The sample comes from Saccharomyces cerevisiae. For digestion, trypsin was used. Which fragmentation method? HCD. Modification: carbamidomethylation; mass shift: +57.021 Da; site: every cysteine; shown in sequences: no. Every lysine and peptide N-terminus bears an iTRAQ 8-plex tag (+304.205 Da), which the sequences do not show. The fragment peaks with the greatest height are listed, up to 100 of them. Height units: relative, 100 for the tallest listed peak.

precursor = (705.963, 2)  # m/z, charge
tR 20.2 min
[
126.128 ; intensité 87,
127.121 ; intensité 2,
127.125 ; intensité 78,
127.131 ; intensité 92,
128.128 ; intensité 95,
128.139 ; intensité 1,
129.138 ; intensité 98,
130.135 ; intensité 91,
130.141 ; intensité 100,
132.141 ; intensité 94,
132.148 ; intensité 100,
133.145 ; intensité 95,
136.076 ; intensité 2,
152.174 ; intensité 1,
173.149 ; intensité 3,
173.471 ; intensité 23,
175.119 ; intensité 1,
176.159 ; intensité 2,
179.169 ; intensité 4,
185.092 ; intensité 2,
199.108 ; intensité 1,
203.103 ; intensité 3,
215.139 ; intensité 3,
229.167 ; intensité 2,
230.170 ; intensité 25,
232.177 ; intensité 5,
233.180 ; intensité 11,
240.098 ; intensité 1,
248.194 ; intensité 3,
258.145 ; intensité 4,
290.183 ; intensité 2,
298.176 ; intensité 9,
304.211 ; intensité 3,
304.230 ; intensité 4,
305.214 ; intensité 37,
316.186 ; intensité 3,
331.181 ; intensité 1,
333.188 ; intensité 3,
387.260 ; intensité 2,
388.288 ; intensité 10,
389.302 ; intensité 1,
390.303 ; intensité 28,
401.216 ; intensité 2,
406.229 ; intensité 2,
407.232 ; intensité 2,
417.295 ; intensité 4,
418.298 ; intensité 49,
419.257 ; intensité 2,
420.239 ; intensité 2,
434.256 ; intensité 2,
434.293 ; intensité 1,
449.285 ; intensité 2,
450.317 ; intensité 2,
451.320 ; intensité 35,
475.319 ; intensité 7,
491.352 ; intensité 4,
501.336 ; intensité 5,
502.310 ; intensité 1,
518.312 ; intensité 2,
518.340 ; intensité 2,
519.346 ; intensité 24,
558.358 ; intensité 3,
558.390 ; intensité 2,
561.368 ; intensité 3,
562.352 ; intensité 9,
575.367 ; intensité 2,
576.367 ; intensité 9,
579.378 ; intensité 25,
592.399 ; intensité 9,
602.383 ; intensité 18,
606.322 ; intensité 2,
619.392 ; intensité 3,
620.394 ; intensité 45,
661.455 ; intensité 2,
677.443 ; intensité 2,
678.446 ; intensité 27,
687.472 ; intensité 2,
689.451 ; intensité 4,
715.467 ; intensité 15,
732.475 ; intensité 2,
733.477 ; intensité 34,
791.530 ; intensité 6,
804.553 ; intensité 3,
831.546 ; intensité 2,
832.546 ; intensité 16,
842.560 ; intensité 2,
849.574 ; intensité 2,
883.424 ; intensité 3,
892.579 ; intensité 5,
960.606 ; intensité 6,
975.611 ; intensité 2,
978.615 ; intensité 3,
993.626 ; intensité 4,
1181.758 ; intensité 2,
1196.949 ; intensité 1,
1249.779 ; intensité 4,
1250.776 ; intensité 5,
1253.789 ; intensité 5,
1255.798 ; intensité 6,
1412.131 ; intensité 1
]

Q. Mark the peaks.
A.
m/z 451.320: y1 +K
m/z 579.378: y2 +Q
m/z 678.446: y3 +V
m/z 791.530: y4 +I
m/z 892.579: y5 +T
m/z 993.626: y6 +T
m/z 418.298: b1 +L
m/z 519.346: b2 +T
m/z 620.394: b3 +T
m/z 733.477: b4 +I
m/z 832.546: b5 +V
m/z 960.606: b6 +Q
m/z 434.293: y1-NH3
m/z 561.368: y2-H2O
m/z 562.352: y2-NH3
m/z 975.611: y6-H2O
m/z 501.336: b2-H2O
m/z 602.383: b3-H2O
m/z 715.467: b4-H2O
m/z 390.303: a1
m/z 491.352: a2
m/z 592.399: a3
m/z 804.553: a5
m/z 298.176: internal TTI-H2O
m/z 316.186: internal TTI
m/z 305.214: whole tag

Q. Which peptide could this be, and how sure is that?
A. LTTIVQK, 0.99

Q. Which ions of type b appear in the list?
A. b1, b2, b3, b4, b5 and b6.

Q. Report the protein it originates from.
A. C-1-tetrahydrofolate synthase, cytoplasmic (ADE3, P07245), residues 838 to 844.